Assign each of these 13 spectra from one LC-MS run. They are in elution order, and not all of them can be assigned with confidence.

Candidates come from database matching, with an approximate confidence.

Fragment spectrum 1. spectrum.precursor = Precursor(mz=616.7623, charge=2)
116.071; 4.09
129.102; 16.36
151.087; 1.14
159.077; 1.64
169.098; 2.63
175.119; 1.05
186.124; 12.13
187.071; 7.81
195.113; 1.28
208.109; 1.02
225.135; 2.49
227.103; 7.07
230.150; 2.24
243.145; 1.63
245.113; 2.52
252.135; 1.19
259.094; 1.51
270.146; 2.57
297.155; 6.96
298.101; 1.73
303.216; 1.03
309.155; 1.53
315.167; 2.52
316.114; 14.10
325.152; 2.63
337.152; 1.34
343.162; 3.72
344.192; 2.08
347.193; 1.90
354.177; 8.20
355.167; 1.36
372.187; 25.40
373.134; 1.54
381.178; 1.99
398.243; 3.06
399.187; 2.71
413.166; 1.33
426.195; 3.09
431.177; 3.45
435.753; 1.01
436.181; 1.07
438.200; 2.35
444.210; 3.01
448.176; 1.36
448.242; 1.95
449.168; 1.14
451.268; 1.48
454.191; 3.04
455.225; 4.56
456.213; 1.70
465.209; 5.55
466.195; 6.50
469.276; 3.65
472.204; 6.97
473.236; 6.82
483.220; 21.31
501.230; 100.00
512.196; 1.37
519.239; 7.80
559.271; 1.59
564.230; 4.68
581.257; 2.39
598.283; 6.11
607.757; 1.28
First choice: not identified
Neutral mass: 1231.510 Da

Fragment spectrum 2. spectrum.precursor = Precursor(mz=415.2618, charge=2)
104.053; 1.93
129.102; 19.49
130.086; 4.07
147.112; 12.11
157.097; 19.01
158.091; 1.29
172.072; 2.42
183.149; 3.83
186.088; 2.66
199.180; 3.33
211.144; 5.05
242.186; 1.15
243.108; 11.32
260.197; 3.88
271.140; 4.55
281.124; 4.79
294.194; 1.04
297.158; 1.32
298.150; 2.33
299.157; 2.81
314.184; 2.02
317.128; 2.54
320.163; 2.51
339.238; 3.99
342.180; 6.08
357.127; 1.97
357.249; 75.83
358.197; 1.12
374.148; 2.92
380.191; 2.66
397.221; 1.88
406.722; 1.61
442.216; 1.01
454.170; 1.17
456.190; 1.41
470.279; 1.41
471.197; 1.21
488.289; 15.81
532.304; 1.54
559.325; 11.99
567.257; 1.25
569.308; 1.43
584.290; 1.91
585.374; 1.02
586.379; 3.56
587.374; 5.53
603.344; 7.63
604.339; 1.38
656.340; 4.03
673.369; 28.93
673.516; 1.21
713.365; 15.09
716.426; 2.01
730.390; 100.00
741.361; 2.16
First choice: LLASQGIK (0.90)
Mods: none | Elemental formula: C37H68N10O11 | Calculated mass: 828.5069 Da | Explained intensity: 13% | Cleavages seen: 5 of 7 | Source protein: Dihydrodipicolinate synthetase (Amuc_1946, B2UNP3) | Neutral mass: 828.509 Da
Fragment annotation:
129.10 → y1-18
130.09 → y1-17
147.11 → y1
199.18 → a2
242.19 → y2-18
260.20 → y2
532.30 → y5
603.34 → y6
716.43 → y7
Another precursor seems to contribute: VGNAMPLK [z=2] - b2 157.10, b3 271.14, y3 357.25, y4 488.29, y5 559.33, y6 673.37, y7 730.39

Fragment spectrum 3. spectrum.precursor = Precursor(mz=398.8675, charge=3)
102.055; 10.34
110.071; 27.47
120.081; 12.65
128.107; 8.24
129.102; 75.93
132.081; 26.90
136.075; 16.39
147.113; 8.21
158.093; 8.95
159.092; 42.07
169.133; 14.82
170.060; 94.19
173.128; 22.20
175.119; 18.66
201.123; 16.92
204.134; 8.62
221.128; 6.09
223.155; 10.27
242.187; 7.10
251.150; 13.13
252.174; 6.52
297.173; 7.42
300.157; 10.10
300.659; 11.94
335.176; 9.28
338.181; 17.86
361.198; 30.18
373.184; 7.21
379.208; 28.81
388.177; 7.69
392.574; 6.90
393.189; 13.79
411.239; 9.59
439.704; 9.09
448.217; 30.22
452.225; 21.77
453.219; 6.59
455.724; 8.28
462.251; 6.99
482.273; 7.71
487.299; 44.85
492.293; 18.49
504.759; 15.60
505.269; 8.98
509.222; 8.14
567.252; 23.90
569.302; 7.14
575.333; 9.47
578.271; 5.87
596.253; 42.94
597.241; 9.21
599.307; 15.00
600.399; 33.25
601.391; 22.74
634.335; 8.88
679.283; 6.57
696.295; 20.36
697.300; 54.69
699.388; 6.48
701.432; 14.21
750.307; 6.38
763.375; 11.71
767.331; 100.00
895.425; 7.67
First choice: WLKAEDNYR (0.90)
Mods: none | Elemental formula: C54H79N15O16 | Calculated mass: 1193.5829 Da | Explained intensity: 31% | Cleavages seen: 8 of 8 | Neutral mass: 1193.581 Da
Fragment annotation:
102.06 → imm. E
136.08 → imm. Y
158.09 → y1-17
159.09 → imm. W
175.12 → y1
338.18 → y2
393.19 → p-17(3+)
411.24 → b3-17
439.70 → y7-17(2+)
448.22 → y7(2+)
452.23 → y3
482.27 → b4-17
504.76 → y8(2+)
567.25 → y4
696.30 → y5
750.31 → y6-17
767.33 → y6
895.43 → y7
Another precursor seems to contribute: HIQLTLSRPK [z=3] - y1 147.11, b2 251.15, b3 379.21, y4 487.30, b4 492.29, y6 701.43

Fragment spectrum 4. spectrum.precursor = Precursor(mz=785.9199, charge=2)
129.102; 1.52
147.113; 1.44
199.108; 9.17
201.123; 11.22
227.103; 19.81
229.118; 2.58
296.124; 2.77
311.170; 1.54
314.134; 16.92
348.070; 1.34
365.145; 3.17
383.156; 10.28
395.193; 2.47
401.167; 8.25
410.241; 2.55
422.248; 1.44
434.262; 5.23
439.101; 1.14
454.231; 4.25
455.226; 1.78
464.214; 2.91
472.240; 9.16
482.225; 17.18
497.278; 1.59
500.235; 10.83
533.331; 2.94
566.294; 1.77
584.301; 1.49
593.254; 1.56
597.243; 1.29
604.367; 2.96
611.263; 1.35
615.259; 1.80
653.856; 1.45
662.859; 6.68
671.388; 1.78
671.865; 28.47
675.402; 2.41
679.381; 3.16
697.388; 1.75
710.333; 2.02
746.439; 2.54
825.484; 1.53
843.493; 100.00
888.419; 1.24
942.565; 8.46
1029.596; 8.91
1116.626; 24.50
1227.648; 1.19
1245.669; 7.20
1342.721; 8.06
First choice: no confident match
Neutral mass: 1569.825 Da

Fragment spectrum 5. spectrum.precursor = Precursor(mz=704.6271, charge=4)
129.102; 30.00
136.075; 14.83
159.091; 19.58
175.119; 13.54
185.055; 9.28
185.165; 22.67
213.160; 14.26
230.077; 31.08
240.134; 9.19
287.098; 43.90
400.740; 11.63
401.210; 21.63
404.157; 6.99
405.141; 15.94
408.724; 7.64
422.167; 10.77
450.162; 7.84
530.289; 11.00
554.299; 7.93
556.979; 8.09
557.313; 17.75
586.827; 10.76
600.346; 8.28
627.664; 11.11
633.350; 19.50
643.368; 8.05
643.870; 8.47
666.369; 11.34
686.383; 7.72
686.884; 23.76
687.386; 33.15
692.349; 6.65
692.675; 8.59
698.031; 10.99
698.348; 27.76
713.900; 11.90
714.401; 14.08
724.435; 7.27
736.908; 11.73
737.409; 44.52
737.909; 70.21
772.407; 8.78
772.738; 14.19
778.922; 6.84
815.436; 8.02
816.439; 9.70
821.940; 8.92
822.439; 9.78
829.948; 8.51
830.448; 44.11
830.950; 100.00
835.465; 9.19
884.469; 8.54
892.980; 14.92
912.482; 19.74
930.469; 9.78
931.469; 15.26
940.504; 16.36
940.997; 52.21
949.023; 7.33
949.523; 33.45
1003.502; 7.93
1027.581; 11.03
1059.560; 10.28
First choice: NEVDETTWKLWKLLDRGDWIGIK (0.60); something unlisted (0.40)
Neutral mass: 2814.479 Da
Fragment annotation:
129.10 → y1-18
159.09 → imm. W
530.29 → y9(2+)
586.83 → y10(2+)
643.37 → y11(2+)
643.87 → y11(2+) isotope
1059.56 → y9
Another precursor seems to contribute: DNGYWTSLLKDSQAKPER [z=3] - y1 175.12, b2 230.08, b3 287.10, b4 450.16, y5 600.35, y7 815.44, y8 930.47

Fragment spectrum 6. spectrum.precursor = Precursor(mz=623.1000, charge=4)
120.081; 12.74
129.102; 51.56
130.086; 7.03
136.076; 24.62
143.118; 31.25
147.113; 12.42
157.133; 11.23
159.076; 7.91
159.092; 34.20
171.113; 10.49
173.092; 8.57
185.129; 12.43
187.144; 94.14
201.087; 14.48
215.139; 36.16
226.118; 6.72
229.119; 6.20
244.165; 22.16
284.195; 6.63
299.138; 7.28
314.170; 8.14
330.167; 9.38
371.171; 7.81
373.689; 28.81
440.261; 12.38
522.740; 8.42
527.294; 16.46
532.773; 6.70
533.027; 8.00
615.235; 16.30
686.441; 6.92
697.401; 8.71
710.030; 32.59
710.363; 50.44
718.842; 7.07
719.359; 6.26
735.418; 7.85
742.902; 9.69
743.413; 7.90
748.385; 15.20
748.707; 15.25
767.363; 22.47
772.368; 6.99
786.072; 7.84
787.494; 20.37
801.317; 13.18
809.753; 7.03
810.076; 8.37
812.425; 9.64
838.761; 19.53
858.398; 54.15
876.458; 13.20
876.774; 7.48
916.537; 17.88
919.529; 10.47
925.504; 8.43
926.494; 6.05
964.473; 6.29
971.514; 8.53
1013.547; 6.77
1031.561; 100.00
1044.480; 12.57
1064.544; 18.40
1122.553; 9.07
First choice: none found
Neutral mass: 2488.371 Da
Seems to contain ions of: KMFEDNKLLGNFKLDGISPAPR [z=4] - y4 440.26, y5 527.29, y7 697.40, y8 812.43, y9 925.50

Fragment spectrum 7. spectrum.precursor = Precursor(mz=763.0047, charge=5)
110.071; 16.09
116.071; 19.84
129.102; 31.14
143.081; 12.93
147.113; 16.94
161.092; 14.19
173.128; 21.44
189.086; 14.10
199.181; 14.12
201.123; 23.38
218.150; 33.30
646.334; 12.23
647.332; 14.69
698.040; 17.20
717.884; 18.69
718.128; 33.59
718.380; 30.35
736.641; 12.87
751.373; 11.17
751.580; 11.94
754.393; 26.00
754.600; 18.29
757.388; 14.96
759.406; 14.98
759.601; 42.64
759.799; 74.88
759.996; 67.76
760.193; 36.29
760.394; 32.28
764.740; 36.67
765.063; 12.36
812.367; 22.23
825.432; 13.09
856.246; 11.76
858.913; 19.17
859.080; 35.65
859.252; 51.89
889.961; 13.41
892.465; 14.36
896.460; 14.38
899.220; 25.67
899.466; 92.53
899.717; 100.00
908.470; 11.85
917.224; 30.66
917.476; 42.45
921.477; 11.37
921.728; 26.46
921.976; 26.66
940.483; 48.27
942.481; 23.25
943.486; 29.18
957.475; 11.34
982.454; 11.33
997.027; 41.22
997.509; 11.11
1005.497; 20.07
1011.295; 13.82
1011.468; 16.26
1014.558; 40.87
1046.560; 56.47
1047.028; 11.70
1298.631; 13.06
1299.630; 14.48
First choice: none found
Neutral mass: 3809.987 Da

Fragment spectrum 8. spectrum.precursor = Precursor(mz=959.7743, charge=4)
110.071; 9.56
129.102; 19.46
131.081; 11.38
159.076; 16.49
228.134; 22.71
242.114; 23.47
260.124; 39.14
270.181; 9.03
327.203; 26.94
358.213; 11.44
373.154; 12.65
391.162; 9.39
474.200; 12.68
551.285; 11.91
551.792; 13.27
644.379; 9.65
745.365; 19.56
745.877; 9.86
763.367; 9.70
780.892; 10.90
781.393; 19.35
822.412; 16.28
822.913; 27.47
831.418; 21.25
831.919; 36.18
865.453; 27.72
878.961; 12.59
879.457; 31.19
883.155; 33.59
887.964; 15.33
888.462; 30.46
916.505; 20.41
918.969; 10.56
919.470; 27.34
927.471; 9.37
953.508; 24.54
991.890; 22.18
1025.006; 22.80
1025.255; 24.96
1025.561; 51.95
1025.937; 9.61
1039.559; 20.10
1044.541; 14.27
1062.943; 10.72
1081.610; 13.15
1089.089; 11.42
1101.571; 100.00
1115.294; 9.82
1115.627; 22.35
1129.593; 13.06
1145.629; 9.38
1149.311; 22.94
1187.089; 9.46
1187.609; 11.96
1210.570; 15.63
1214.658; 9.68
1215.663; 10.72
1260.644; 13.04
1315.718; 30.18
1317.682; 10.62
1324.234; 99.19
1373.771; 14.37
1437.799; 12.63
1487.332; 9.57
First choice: none found
Neutral mass: 3835.068 Da
Seems to contain ions of: SATMTTGLVVQVPLFIKPGEKISVKTEDGSYLGRVN [z=4] - b2 159.08, b3 260.12, b4 391.16, b8 763.37, y8 865.45, y11 1210.57

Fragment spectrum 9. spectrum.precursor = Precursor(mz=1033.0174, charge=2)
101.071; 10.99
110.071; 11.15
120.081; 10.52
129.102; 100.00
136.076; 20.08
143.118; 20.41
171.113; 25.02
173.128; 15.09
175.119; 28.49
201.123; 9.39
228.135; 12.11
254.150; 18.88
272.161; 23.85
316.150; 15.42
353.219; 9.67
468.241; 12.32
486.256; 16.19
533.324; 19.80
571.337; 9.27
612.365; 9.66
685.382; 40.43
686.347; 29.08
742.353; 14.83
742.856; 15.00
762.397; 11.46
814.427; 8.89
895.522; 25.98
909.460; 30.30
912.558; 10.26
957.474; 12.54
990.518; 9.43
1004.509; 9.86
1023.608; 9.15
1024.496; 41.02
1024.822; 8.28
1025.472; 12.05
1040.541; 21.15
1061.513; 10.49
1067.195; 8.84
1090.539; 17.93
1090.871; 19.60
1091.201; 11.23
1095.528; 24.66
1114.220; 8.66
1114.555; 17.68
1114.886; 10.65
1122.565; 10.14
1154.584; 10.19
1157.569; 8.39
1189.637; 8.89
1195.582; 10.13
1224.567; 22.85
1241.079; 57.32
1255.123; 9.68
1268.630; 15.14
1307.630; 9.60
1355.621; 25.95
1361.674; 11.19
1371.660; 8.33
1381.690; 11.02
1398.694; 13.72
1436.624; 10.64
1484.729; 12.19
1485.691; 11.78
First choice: unknown
Neutral mass: 2064.020 Da

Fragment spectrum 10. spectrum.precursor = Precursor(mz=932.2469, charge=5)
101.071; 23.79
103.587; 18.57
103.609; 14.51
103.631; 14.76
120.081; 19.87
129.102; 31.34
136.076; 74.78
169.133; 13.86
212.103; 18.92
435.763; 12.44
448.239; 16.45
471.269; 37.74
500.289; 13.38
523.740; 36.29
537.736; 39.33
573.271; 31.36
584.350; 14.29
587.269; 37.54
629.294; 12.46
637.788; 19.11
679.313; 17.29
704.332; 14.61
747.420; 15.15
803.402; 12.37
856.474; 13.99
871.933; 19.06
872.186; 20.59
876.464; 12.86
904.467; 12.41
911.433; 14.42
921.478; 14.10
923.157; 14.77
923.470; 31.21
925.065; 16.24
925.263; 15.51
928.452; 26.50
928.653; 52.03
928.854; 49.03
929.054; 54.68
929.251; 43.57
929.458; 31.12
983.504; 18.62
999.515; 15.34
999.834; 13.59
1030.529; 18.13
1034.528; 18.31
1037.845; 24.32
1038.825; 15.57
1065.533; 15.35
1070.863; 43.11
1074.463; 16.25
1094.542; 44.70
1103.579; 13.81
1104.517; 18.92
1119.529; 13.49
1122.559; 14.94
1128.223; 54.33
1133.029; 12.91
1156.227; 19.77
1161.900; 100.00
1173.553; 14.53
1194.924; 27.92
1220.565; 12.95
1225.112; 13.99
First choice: unassigned
Neutral mass: 4656.198 Da

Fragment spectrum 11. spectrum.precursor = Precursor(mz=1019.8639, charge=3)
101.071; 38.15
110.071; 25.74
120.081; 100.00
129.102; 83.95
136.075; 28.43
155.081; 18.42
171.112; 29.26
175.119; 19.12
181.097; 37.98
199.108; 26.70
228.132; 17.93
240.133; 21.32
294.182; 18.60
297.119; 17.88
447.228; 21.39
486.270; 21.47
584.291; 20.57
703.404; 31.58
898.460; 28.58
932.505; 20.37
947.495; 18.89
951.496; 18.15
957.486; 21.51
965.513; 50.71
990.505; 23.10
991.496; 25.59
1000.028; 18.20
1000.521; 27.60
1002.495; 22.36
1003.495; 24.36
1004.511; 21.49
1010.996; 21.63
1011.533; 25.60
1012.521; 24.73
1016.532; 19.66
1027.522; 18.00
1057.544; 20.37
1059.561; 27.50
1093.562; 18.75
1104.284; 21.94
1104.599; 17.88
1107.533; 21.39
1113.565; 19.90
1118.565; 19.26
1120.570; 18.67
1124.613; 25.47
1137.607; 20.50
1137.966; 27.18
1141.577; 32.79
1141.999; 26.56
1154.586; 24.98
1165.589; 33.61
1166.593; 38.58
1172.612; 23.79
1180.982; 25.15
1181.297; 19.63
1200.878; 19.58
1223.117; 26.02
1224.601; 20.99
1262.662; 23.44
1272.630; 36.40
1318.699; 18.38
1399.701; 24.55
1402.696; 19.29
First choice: unknown
Neutral mass: 3056.570 Da

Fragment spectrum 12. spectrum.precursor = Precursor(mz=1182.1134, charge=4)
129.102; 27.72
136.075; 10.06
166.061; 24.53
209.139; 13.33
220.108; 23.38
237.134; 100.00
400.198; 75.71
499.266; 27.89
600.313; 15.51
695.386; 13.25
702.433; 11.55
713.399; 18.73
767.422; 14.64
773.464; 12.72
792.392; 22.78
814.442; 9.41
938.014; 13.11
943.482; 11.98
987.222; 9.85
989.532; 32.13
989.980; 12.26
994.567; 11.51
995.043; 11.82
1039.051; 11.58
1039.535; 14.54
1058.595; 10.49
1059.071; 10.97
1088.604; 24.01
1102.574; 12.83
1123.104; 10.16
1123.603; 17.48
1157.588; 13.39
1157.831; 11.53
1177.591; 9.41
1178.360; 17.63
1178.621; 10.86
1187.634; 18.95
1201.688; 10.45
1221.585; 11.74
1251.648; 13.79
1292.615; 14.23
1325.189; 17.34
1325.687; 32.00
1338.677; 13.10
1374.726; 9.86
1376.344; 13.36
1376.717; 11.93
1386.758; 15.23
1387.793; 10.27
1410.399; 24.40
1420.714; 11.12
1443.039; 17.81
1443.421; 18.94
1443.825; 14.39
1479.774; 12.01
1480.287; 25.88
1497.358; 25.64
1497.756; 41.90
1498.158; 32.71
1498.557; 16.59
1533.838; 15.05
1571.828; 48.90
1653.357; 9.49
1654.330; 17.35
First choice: none found
Neutral mass: 4724.424 Da

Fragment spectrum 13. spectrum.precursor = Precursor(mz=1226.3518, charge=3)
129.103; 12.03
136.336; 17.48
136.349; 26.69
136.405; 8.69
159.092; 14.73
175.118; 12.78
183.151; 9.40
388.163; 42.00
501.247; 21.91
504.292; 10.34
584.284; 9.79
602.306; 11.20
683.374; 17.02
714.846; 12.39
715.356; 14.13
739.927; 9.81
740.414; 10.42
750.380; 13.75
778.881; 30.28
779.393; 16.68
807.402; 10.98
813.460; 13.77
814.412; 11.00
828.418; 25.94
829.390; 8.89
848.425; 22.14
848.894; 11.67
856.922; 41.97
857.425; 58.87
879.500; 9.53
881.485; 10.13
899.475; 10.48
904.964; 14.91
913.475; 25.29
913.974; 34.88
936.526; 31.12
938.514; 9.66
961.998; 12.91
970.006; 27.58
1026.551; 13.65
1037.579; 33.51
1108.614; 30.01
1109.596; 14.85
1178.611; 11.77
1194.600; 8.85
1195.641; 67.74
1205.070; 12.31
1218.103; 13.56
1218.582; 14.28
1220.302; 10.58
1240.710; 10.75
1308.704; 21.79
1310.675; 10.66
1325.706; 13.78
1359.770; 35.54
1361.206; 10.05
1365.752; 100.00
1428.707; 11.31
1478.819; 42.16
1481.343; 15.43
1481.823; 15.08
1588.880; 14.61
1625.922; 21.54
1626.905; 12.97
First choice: unassigned
Neutral mass: 3676.034 Da

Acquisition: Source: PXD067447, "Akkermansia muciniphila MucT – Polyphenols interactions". The specimen is from Akkermansia muciniphila ATCC BAA-835. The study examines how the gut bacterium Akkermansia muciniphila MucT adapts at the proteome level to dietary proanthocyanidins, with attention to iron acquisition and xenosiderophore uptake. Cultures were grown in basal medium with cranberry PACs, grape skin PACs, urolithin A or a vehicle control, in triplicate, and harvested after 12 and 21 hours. The sample: strain: MucT (ATCC BAA-835); material: cells; medium: basal medium; treatment: vehicle control; time: 21 h. Enzymatic digestion was performed using trypsin. These are HCD spectra acquired on Orbitrap Exploris 480.